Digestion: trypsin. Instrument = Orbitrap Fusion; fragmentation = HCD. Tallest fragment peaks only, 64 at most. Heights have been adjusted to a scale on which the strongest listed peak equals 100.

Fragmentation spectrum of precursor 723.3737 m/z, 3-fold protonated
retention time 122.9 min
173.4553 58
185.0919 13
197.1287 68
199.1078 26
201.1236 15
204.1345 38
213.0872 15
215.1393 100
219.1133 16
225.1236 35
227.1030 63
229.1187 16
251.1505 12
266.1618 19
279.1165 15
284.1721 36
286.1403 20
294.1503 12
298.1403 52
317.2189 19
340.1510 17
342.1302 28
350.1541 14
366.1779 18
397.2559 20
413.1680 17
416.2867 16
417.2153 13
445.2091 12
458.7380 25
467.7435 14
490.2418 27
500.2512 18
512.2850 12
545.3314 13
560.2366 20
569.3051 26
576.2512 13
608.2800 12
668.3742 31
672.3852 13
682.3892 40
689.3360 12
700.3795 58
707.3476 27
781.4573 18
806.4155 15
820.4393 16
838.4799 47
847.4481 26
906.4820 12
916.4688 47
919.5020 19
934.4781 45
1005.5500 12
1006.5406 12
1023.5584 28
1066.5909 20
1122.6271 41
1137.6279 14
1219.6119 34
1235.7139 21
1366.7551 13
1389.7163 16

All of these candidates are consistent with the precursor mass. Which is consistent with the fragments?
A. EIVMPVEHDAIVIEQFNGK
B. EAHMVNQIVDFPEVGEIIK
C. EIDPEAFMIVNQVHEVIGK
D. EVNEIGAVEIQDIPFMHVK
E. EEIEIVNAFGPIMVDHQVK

C
How many b and y ions match? 1 for A, 0 for B, 11 for C, 1 for D and 1 for E.

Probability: 0.99
Peaks accounted for: 204.1345 -> y2 | 215.1393 -> a2 | 225.1236 -> b2-H2O | 298.1403 -> PEA internal | 317.2189 -> y3 | 340.1510 -> b3-H2O | 342.1302 -> DPE internal | 350.1541 -> AFM internal | 366.1779 -> VHE internal | 413.1680 -> DPEA internal | 416.2867 -> y4 | 445.2091 -> PEAF internal | 512.2850 -> y9++ | 545.3314 -> y5 | 576.2512 -> PEAFM internal | 682.3892 -> y6 | 689.3360 -> PEAFMI internal | 781.4573 -> y7 | 1005.5500 -> y9-H2O | 1006.5406 -> y9-NH3 | 1023.5584 -> y9 | 1122.6271 -> y10 | 1235.7139 -> y11 | 1366.7551 -> y12
Looks chimeric with: DRFAPIFSVADLGIVGDLHK [z=3] - 284.1721 -> y2 | 397.2559 -> y3 | 490.2418 -> b4 | 569.3051 -> y5 | 668.3742 -> y6 | 700.3795 -> b6 | 838.4799 -> y8 | 847.4481 -> b7 | 934.4781 -> b8 | 1066.5909 -> y10 | 1137.6279 -> y11 | 1219.6119 -> b11 | 1389.7163 -> b13